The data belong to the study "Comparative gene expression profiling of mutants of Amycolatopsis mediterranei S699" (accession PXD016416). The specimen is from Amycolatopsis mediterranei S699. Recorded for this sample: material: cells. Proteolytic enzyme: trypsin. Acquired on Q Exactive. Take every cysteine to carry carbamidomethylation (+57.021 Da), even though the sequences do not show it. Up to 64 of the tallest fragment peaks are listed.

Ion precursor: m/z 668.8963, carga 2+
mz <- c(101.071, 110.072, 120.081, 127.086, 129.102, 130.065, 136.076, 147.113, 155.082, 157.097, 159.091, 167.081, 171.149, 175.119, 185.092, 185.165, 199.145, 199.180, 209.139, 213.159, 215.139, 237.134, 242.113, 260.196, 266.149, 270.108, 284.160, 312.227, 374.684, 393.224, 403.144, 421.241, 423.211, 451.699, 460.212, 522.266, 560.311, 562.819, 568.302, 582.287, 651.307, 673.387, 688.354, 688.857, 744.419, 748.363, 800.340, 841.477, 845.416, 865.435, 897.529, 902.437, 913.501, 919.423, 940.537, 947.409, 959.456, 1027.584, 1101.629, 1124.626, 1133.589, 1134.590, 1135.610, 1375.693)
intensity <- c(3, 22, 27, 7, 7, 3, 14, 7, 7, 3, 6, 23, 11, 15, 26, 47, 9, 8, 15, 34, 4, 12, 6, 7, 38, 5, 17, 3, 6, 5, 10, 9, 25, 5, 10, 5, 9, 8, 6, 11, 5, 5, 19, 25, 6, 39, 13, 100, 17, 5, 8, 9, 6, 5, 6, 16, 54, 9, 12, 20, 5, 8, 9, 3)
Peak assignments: 147.11 y1 +K, 260.20 y2 +I, 673.39 y6, 744.42 y7 +A, 841.48 y8 +P, 421.24 y8 2+, 940.54 y9 +V, 1027.58 y10 +S, 1124.63 y11 +P, 562.82 y11 2+, 213.16 b2 +IV, 129.10 y1-H2O, 185.17 a2, 266.15 internal VPS-H2O, 284.16 internal VPS, 582.29 internal PAIAND
First choice: IVPSVPAIANDIK
ID confidence: 0.99
Close rivals: n/a
Modified residues: none | Formula: C61H105N15O18 | Precursor error: +1.4 ppm | From protein: Carboxylesterase (RAM_12490, A0A9R0NUQ9) | Precursor neutral mass: 1335.778 Da